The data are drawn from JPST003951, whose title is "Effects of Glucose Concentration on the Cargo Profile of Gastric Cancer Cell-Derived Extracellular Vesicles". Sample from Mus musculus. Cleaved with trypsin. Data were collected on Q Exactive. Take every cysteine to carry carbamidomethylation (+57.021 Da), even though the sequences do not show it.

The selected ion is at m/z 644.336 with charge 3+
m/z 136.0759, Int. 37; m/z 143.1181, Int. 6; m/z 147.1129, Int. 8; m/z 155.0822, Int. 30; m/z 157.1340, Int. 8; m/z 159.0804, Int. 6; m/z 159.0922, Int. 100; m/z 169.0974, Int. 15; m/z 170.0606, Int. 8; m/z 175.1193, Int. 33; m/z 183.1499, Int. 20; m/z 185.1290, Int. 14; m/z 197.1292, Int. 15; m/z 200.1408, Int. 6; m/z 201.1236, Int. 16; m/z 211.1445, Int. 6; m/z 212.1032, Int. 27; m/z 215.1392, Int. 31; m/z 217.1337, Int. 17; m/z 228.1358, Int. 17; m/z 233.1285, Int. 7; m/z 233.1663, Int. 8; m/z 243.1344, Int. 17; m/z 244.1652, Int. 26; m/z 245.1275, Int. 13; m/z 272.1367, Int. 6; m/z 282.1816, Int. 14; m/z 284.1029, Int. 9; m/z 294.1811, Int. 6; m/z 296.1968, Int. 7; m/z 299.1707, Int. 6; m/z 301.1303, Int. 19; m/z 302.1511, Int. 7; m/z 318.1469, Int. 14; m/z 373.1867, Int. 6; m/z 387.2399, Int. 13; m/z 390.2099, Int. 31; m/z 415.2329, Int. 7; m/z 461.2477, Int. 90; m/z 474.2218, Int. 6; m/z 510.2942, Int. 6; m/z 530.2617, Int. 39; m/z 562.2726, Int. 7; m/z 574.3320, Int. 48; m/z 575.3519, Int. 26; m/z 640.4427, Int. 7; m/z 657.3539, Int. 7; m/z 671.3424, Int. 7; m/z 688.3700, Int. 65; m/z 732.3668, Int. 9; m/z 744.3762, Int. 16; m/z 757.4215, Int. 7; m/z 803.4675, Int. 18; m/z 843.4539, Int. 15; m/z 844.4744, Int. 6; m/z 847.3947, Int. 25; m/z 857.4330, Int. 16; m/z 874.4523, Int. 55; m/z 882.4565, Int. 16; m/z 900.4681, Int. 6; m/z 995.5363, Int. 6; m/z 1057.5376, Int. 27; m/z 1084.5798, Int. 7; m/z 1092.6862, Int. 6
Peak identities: 159.09: imm(W) | 461.25: y4+ | 688.37: y6+ | 874.45: y7+ | 574.33: y5+ | 530.26: int(PFGID) | 136.08: imm(Y) | 175.12: y1+ | 390.21: y3+ | 155.08: b2+ | 1057.54: b10+ | 847.39: b8+ | 183.15: int(PI-CO) | 301.13: int(WN) | 228.14: int(NL) | 217.13: int(PF-CO) | 857.43: y7-NH3+ | 185.13: int(LA) | 318.15: b3+ | 245.13: int(PF) | 732.37: b7+ | 157.13: int(LA-CO) | 415.23: int(PFGI) | 302.15: int(PFG) | 1084.58: y9+ | 562.27: b5+ | 671.34: y6-NH3+ | 211.14: int(PI) | 373.19: y3-NH3+ | 200.14: int(NL-CO) | 299.17: int(NLA) | 272.14: y2-NH3+
Ranking:
1. GPYPFGIDPIWNLATNR (prob. 99%)
Molecular formula: C91H131N23O24
Calculated mass: 1929.9737 Da
Share of listed intensity explained: 67%
Cleavages seen: 11 of 16
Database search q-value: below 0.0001
Measured neutral mass: 1929.986 Da